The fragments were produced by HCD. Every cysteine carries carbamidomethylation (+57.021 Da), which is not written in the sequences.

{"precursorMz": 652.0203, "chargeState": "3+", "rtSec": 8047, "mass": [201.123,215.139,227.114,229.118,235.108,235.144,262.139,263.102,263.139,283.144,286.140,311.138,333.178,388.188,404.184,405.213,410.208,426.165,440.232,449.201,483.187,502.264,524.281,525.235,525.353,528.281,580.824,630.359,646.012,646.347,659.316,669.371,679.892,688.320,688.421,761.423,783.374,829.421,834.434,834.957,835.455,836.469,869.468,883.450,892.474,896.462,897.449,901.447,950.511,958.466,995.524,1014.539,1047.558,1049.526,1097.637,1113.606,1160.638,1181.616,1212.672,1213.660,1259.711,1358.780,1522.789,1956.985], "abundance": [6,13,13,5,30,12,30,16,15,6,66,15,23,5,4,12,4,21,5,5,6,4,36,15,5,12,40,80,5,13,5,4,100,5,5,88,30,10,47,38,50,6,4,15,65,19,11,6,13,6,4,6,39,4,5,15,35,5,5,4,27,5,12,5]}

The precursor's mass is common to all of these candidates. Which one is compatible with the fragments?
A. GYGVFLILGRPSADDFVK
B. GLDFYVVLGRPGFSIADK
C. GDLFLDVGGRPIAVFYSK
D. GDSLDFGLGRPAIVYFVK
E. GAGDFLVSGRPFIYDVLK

GLDFYVVLGRPGFSIADK (B).

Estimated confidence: high, 99%
Fragment matches:
* 201.123 = int(SI)
* 229.118 = int(LD)
* 235.108 = int(FS)
* 235.144 = int(YV-CO)
* 262.139 = y2+
* 263.102 = int(DF)
* 263.139 = int(YV)
* 283.144 = int(FY-CO)
* 286.140 = b3+
* 311.138 = int(FY)
* 333.178 = y3+
* 405.213 = int(GFSI)
* 410.208 = int(FYV)
* 426.165 = int(DFY)
* 502.264 = int(PGFSI)
* 524.281 = y10++
* 525.235 = int(DFYV)
* 580.824 = y11++
* 630.359 = y12++
* 646.012 = prec-H2O+++
* 646.347 = prec-NH3+++
* 679.892 = y13++
* 761.423 = y14++
* 834.434 = y8+
* 834.957 = y15++
* 835.455 = y15++ isotope
* 892.474 = y16++
* 1047.558 = y10+
* 1160.638 = y11+
* 1259.711 = y12+
* 1358.780 = y13+